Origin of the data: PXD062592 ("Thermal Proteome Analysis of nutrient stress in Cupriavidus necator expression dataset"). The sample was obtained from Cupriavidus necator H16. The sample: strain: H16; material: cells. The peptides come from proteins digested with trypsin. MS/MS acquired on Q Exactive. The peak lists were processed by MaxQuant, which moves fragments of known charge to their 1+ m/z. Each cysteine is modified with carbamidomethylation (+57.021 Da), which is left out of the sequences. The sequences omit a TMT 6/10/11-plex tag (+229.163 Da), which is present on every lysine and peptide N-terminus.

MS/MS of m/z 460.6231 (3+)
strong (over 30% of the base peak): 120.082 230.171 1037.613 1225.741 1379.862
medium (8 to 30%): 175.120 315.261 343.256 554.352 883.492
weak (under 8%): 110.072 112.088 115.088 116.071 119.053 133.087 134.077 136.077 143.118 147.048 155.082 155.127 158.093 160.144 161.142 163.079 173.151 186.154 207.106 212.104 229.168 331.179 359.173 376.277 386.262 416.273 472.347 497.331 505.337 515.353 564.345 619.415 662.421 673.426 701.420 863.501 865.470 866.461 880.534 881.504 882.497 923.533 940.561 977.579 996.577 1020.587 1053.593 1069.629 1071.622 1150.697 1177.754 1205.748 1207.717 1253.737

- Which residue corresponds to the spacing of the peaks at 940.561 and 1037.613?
  Difference 97.052, in line with proline (P) (residue mass 97.053).

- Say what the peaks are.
  175.120 (y1+), 940.561 (y6+), 1037.613 (y7+), 343.256 (b1+), 497.331 (b3+), 554.352 (b4+), 701.420 (b5+), 1205.748 (b7+), 158.093 (y1-NH3+), 515.353 (y2-NH3+), 662.421 (y3-NH3+), 923.533 (y6-NH3+), 1020.587 (y7-NH3+), 315.261 (a1+), 673.426 (a5+), 1177.754 (a7+), 1379.862 (p+), 212.104 (internal-PGG), 359.173 (internal-PGGF), 863.501 (internal-PGGFFK), 112.088 (imm(R-NH3)), 120.082 (imm(F)), 230.171 (intact tag)

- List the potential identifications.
  IPGGFFKR, probability 0.99

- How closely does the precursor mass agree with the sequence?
  m/z (calc) = 460.6236; error = -1.2 ppm.

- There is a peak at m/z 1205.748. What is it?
  The peak at m/z 1205.748 is assigned to b7+, which represents the first 7 residues (IPGGFFK), charge 1+.

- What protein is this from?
  Polyribonucleotide nucleotidyltransferase (pnp, Q0KCT4), residues 75 to 82.